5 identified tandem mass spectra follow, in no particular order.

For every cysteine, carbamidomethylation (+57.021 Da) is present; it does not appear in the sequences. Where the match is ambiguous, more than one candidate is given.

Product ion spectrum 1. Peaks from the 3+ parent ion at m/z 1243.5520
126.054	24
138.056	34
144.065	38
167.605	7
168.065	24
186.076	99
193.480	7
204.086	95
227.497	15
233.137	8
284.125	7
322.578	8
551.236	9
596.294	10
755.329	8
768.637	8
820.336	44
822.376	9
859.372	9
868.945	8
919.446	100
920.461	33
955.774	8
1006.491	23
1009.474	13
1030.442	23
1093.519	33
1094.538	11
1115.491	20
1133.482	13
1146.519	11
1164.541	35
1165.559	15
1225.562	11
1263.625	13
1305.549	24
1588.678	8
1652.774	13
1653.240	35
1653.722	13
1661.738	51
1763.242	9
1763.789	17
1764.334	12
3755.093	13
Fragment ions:
y5+: 596.294
y8+: 919.446
y9+: 1006.491
y10+: 1093.519
y11+: 1164.541
y12+: 1263.625
y19++: 1009.474
b4+: 551.236
b7+: 820.336
b10+: 1133.482
b12+: 1305.549
b15+: 1588.678
b16++: 859.372
b19++: 1030.442
b21++: 1115.491
HexNAc fragment: 138.056
HexNAc fragment: 144.065
HexNAc-2H2O: 168.065
HexNAc-H2O: 186.076
HexNAc: 204.086
Y0++: 1661.738
PGE internal: 284.125
Proposed peptides:
1. EFHHGPDPTDTAPGEEVQDVASSPPESSFQK + O-linked sugar of composition HexNAc2 (+406.159 Da) (site open) | high

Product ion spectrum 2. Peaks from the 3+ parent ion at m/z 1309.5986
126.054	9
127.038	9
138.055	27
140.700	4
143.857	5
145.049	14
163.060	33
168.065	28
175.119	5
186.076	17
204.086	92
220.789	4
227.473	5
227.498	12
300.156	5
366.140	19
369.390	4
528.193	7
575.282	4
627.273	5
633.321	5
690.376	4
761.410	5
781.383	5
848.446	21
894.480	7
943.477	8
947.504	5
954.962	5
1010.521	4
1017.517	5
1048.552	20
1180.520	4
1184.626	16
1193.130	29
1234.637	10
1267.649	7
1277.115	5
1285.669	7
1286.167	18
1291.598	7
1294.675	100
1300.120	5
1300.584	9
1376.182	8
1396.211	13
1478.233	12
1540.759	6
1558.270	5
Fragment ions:
y1+: 175.119
y6+: 690.376
y7+: 761.410
y8+: 848.446
y9+: 947.504
y10+: 1048.552
b8+: 894.480
HexNAc fragment: 138.055
HexNAc-2H2O: 168.065
HexNAc-H2O: 186.076
HexNAc: 204.086
HexHexNAc: 366.140
Hex2HexNAc: 528.193
Y0++: 1193.130
Y1++: 1294.675
Y2++: 1396.211
Y4++: 1558.270
Proposed peptides:
1. GCLLLSHLN[Glycan:HexNAc2Hex7]ETVTVSASLESVR as its M+1 isotope | high
Cleavages seen: 7 of 21

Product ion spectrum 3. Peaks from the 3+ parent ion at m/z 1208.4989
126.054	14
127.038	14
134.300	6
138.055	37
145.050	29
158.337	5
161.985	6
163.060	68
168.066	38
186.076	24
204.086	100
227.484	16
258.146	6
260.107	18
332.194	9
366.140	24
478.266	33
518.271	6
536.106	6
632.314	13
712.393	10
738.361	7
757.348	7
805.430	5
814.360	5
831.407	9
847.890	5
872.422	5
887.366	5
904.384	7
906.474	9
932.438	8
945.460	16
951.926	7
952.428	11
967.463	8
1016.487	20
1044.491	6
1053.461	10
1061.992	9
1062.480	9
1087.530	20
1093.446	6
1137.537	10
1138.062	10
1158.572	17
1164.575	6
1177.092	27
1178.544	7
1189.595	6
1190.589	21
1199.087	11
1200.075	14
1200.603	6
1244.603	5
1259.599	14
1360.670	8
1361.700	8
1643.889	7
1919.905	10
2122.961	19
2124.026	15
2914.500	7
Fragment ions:
y3+: 332.194
y4+: 518.271
y5+: 632.314
y7+: 831.407
y8+: 945.460
y9+: 1016.487
y10+: 1087.530
y11+: 1158.572
y12+: 1259.599
y13+: 1360.670
b2+: 260.107
b8+: 904.384
b8-NH3+: 887.366
HexNAc fragment: 138.055
HexNAc-2H2O: 168.066
HexNAc-H2O: 186.076
HexNAc: 204.086
HexHexNAc: 366.140
Y1++: 1061.992
Y0+: 1919.905
Y1+: 2122.961
Proposed peptides:
1. MQWN[Glycan:HexNAc2Hex8]TTAAANAQNWANK as its M+1 isotope | high
Cleavages seen: 11 of 16

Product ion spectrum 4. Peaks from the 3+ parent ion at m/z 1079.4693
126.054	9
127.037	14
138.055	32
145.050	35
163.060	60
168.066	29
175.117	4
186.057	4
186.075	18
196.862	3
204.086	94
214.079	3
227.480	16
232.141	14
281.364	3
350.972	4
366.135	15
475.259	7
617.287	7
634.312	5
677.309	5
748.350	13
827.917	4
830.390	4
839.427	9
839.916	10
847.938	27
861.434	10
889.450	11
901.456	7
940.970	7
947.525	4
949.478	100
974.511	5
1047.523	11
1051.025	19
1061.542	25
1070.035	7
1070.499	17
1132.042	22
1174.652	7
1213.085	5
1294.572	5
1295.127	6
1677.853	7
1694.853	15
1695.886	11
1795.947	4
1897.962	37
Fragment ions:
y1+: 175.117
y2+: 232.141
y4+: 475.259
y6+: 677.309
y7+: 748.350
y8+: 861.434
y9+: 974.511
y10+: 1061.542
y11+: 1174.652
b6+: 634.312
b9+: 947.525
b6-NH3+: 617.287
HexNAc fragment: 138.055
HexNAc-2H2O: 168.066
HexNAc-H2O: 186.075
HexNAc: 204.086
HexHexNAc: 366.135
Y0++: 847.938
Y1++: 949.478
Y2++: 1051.025
Y3++: 1132.042
Y4++: 1213.085
Y0+: 1694.853
Y1+: 1897.962
Proposed peptides:
1. SGVYN[Glycan:HexNAc2Hex7]ISIIASDKDGR as its M+1 isotope | high
Cleavages seen: 9 of 15

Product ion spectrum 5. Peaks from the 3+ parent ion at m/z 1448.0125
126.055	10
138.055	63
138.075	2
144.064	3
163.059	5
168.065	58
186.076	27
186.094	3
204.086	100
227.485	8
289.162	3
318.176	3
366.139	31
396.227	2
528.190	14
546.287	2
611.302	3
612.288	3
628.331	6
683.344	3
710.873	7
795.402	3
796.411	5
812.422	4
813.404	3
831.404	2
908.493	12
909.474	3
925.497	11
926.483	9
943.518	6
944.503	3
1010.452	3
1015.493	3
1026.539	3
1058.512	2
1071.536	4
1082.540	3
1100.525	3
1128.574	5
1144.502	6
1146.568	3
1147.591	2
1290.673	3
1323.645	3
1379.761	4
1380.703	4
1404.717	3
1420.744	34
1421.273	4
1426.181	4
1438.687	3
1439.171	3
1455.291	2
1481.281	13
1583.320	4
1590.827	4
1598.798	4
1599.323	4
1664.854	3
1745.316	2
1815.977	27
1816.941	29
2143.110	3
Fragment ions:
y3+: 318.176
y5+: 546.287
y6+: 683.344
y9+: 1026.539
y13+: 1420.744
y13++: 710.873
y15+: 1590.827
y17+: 1815.977
y17++: 908.493
b6+: 628.331
b9+: 943.518
b6-NH3+: 611.302
b8-H2O+: 812.422
b8-NH3+: 813.404
b9-H2O+: 925.497
b9-NH3+: 926.483
b18-NH3+: 1816.941
HexNAc fragment: 138.055
HexNAc fragment: 144.064
HexNAc-2H2O: 168.065
HexNAc-H2O: 186.076
HexNAc: 204.086
HexHexNAc: 366.139
Hex2HexNAc: 528.190
Y0++: 1379.761
Y1++: 1481.281
IPQG internal: 396.227
Proposed peptides:
1. IADTN[Glycan:HexNAc3Hex6]ITTIPQGLPPSLTELHLDGNK as its M+2 isotope | high
Cleavages seen: 8 of 25

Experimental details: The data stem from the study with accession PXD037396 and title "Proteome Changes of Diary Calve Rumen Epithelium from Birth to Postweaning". The specimen is from Bos taurus. Digestion was done with trypsin. Run on Q Exactive HF, fragmented with HCD.